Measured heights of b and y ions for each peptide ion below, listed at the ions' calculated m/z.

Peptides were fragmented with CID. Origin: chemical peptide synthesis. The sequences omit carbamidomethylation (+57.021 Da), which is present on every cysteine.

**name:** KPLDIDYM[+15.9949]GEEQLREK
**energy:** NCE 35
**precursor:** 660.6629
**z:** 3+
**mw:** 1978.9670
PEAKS
| 926.443 | 100 | (y15++)
| 649.806 | 30 | (y10++)
| 821.375 | 29 | (y13++)
| 877.917 | 22 | (y14++)
| 763.861 | 19 | (y12++)
| 917.438 | 18 | (b15++)
| 654.295 | 14 | (b11++)
| 568.274 | 11 | (y9++)
| 682.377 | 11 | (b6)
| 567.350 | 10 | (b5)
| 845.440 | 8 | (b7)
| 545.341 | 7 | (y4)
| 802.442 | 7 | (y6)
| 496.742 | 6 | (b8++)
| 673.399 | 6 | (y5)
| 432.257 | 5 | (y3)
| 454.266 | 5 | (b4)
| 707.319 | 5 | (y11++)
| 852.917 | 5 | (b14++)
| 988.506 | 5 | (y8)
| 494.757 | 4 | (y8++)
| 589.774 | 4 | (b10++)
| 718.324 | 4 | (b12++)
| 931.484 | 4 | (y7)
| 992.476 | 4 | (b8)
| 226.155 | 2 | (b2)
| 276.155 | 2 | (y2)
| 284.179 | 2 | (b5++)
| 337.203 | 2 | (y5++)
| 401.725 | 2 | (y6++)
| 466.246 | 2 | (y7++)
| 525.252 | 2 | (b9++)
| 774.866 | 2 | (b13++)
| 1049.497 | 2 | (b9)
| 339.239 | 1 | (b3)
| 1178.540 | 1 | (b10)
| 1298.604 | 1 | (y10)
$$$$

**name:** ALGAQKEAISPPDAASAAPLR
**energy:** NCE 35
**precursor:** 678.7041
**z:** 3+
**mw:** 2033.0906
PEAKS
| 533.288 | 100 | (y11++)
| 969.536 | 38 | (b10)
| 576.804 | 34 | (y12++)
| 882.504 | 21 | (b9)
| 614.362 | 11 | (y6)
| 456.293 | 9 | (y4)
| 710.875 | 9 | (b15++)
| 825.428 | 9 | (b18++)
| 968.516 | 9 | (y10)
| 925.492 | 8 | (y19++)
| 385.256 | 7 | (y3)
| 754.391 | 7 | (b16++)
| 527.330 | 6 | (y5)
| 789.910 | 6 | (b17++)
| 685.399 | 5 | (y7)
| 1065.569 | 5 | (y11)
| 485.272 | 4 | (b10++)
| 639.838 | 3 | (b13++)
| 769.420 | 3 | (b8)
| 861.463 | 3 | (y17++)
| 441.246 | 2 | (b5)
| 569.341 | 2 | (b6)
| 633.346 | 2 | (y13++)
| 698.383 | 2 | (b7)
| 733.386 | 2 | (y15++)
| 756.436 | 2 | (y8)
| 797.433 | 2 | (y16++)
| 1066.589 | 2 | (b11)
| 1152.601 | 2 | (y12)
$$$$

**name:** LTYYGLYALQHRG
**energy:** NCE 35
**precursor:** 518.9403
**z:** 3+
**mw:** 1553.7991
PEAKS
| 670.841 | 100 | (y11++)
| 721.365 | 39 | (y12++)
| 589.309 | 16 | (y10++)
| 507.778 | 13 | (y9++)
| 215.139 | 9 | (b2)
| 497.258 | 4 | (y4)
| 369.199 | 1 | (y3)
| 422.725 | 1 | (y7++)
$$$$

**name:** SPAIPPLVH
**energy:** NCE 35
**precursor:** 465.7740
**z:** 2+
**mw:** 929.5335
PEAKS
| 562.335 | 100 | (y5)
| 369.213 | 51 | (b4)
| 563.319 | 25 | (b6)
| 256.129 | 16 | (b3)
| 675.419 | 4 | (y6)
| 746.456 | 4 | (y7)
| 185.092 | 3 | (b2)
| 422.258 | 3 | (y8++)
| 676.403 | 2 | (b7)
| 775.471 | 2 | (b8)
| 156.077 | 1 | (y1)
$$$$

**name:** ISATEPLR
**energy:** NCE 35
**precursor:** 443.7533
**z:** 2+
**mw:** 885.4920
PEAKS
| 686.383 | 100 | (y6)
| 615.346 | 47 | (y5)
| 385.256 | 42 | (y3)
| 514.298 | 42 | (y4)
| 773.415 | 40 | (y7)
| 201.123 | 39 | (b2)
| 343.695 | 16 | (y6++)
| 502.251 | 16 | (b5)
| 373.208 | 14 | (b4)
| 387.211 | 12 | (y7++)
| 599.304 | 10 | (b6)
| 272.160 | 9 | (b3)
| 175.119 | 6 | (y1)
| 712.388 | 5 | (b7)
| 288.203 | 4 | (y2)
| 308.177 | 2 | (y5++)
$$$$

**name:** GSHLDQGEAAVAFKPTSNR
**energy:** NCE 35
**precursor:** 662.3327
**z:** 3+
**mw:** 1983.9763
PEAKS
| 795.897 | 100 | (y15++)
| 852.439 | 84 | (y16++)
| 574.294 | 70 | (y5)
| 738.384 | 32 | (y14++)
| 645.844 | 23 | (y12++)
| 920.495 | 22 | (y8)
| 849.458 | 18 | (y7)
| 674.354 | 16 | (y13++)
| 282.120 | 15 | (b3)
| 510.231 | 15 | (b5)
| 702.389 | 14 | (y6)
| 395.204 | 12 | (b4)
| 920.969 | 12 | (y17++)
| 966.428 | 11 | (b10)
| 460.751 | 9 | (y8++)
| 581.322 | 9 | (y11++)
| 638.289 | 9 | (b6)
| 533.252 | 8 | (b11++)
| 1065.496 | 8 | (b11)
| 1136.533 | 8 | (b12)
| 1283.601 | 8 | (b13)
| 483.717 | 7 | (b10++)
| 1019.563 | 5 | (y9)
| 425.233 | 4 | (y7++)
| 642.304 | 4 | (b13++)
| 824.353 | 4 | (b8)
| 895.390 | 4 | (b9)
| 287.651 | 3 | (y5++)
| 351.698 | 3 | (y6++)
| 448.199 | 3 | (b9++)
| 477.242 | 3 | (y4)
| 545.804 | 3 | (y10++)
| 568.770 | 3 | (b12++)
| 695.311 | 3 | (b7)
| 706.352 | 3 | (b14++)
| 1090.600 | 3 | (y10)
| 348.159 | 1 | (b7++)
$$$$

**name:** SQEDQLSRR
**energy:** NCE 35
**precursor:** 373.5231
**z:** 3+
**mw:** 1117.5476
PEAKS
| 452.236 | 100 | (y7++)
| 216.098 | 11 | (b2)
| 387.714 | 10 | (y6++)
| 330.201 | 8 | (y5++)
| 331.220 | 3 | (y2)
| 345.140 | 3 | (b3)
| 516.265 | 3 | (y8++)
$$$$

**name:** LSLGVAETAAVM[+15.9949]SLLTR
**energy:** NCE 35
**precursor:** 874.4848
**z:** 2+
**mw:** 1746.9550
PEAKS
| 906.508 | 100 | (y8)
| 736.402 | 72 | (y6)
| 1278.672 | 69 | (y12)
| 835.471 | 65 | (y7)
| 977.545 | 57 | (y9)
| 1078.593 | 56 | (y10)
| 842.462 | 49 | (b9)
| 589.367 | 42 | (y5)
| 1207.635 | 42 | (y11)
| 389.251 | 27 | (y3)
| 1012.567 | 27 | (b11)
| 774.427 | 26 | (y15++)
| 1472.803 | 21 | (b15)
| 913.499 | 20 | (b10)
| 1159.603 | 20 | (b12)
| 1359.719 | 19 | (b14)
| 670.377 | 17 | (b7)
| 470.297 | 16 | (b5)
| 541.334 | 12 | (b6)
| 771.425 | 10 | (b8)
| 502.335 | 9 | (y4)
| 1434.762 | 9 | (y14)
| 817.943 | 7 | (y16++)
| 1246.635 | 7 | (b13)
| 689.374 | 6 | (y13++)
| 539.800 | 4 | (y10++)
| 1377.741 | 4 | (y13)
| 1573.851 | 4 | (b16)
| 276.167 | 2 | (y2)
| 371.229 | 2 | (b4)
$$$$

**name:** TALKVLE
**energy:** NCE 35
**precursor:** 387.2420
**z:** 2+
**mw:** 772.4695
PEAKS
| 601.392 | 100 | (y5)
| 173.092 | 37 | (b2)
| 626.424 | 21 | (b6)
| 488.308 | 11 | (y4)
| 148.060 | 10 | (y1)
| 286.176 | 4 | (b3)
| 672.429 | 4 | (y6)
| 261.145 | 3 | (y2)
| 513.340 | 3 | (b5)
| 301.200 | 2 | (y5++)
| 313.715 | 2 | (b6++)
| 360.213 | 1 | (y3)
| 414.271 | 1 | (b4)
$$$$

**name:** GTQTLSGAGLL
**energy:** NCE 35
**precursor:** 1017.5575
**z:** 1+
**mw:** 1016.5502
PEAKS
| 886.463 | 100 | (b10)
| 716.357 | 20 | (b8)
| 773.379 | 15 | (b9)
| 517.298 | 13 | (y6)
| 588.299 | 6 | (b6)
| 501.267 | 4 | (b5)
| 630.382 | 4 | (y7)
| 645.320 | 4 | (b7)
| 731.430 | 4 | (y8)
| 859.488 | 4 | (y9)
$$$$

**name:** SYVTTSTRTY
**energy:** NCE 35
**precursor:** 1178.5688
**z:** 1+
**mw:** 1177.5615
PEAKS
| 896.447 | 100 | (b8)
| 997.495 | 57 | (b9)
| 728.357 | 12 | (y6)
| 540.278 | 10 | (y4)
| 627.310 | 10 | (y5)
| 829.405 | 10 | (y7)
| 928.473 | 10 | (y8)
| 1091.537 | 6 | (y9)
| 439.230 | 4 | (y3)
| 451.219 | 4 | (b4)
| 552.266 | 4 | (b5)
| 639.298 | 4 | (b6)
| 740.346 | 2 | (b7)
$$$$

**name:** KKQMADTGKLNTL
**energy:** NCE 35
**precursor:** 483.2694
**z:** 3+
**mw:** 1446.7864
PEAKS
| 658.853 | 100 | (b12++)
| 351.684 | 34 | (b6++)
| 645.393 | 27 | (y6)
| 608.329 | 26 | (b11++)
| 660.353 | 24 | (y12++)
| 746.441 | 24 | (y7)
| 861.468 | 13 | (y8)
| 430.718 | 10 | (b8++)
| 460.277 | 10 | (y4)
| 587.333 | 10 | (b5)
| 233.150 | 8 | (y2)
| 402.208 | 8 | (b7++)
| 702.360 | 8 | (b6)
| 294.170 | 6 | (b5++)
| 551.308 | 6 | (b10++)
| 588.372 | 6 | (y5)
| 373.724 | 5 | (y7++)
| 431.237 | 3 | (y8++)
| 466.756 | 3 | (y9++)
| 494.766 | 3 | (b9++)
| 516.296 | 3 | (b4)
| 596.306 | 3 | (y11++)
| 257.197 | 2 | (b2)
| 347.193 | 2 | (y3)
$$$$

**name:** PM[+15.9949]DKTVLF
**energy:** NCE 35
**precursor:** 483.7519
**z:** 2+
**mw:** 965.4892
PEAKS
| 401.212 | 100 | (b7++)
| 378.239 | 64 | (y3)
| 801.417 | 53 | (b7)
| 688.333 | 48 | (b6)
| 279.170 | 44 | (y2)
| 166.086 | 35 | (y1)
| 722.408 | 25 | (y6)
| 245.095 | 14 | (b2)
| 360.122 | 14 | (b3)
| 488.217 | 14 | (b4)
| 869.444 | 9 | (y7)
| 589.265 | 7 | (b5)
| 344.670 | 6 | (b6++)
| 607.381 | 6 | (y5)
| 361.708 | 1 | (y6++)
| 435.225 | 1 | (y7++)
$$$$

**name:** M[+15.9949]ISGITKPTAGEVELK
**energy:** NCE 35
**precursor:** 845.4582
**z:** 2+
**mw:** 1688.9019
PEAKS
| 943.509 | 100 | (y9)
| 1172.652 | 46 | (y11)
| 1071.604 | 20 | (y10)
| 715.398 | 16 | (y14++)
| 715.863 | 16 | (b14++)
| 1430.720 | 16 | (b14)
| 1429.790 | 14 | (y14)
| 488.308 | 10 | (y4)
| 518.264 | 10 | (b5)
| 1202.609 | 8 | (b12)
| 1342.758 | 8 | (y13)
| 405.180 | 7 | (b4)
| 619.312 | 7 | (b6)
| 674.372 | 7 | (y6)
| 601.808 | 6 | (b12++)
| 671.882 | 6 | (y13++)
| 747.407 | 6 | (b7)
| 1301.677 | 6 | (b13)
| 260.197 | 5 | (y2)
| 537.287 | 5 | (b11++)
| 348.159 | 4 | (b3)
| 745.409 | 4 | (y7)
| 771.940 | 4 | (y15++)
| 1285.736 | 4 | (y12)
| 1543.804 | 4 | (b15)
| 261.127 | 3 | (b2)
| 389.239 | 3 | (y3)
| 651.342 | 3 | (b13++)
| 945.507 | 3 | (b9)
| 1016.544 | 3 | (b10)
| 473.257 | 2 | (b9++)
| 643.372 | 2 | (y12++)
| 1073.566 | 2 | (b11)
| 472.258 | 1 | (y9++)
| 586.830 | 1 | (y11++)
| 617.350 | 1 | (y5)
| 1542.874 | 1 | (y15)
$$$$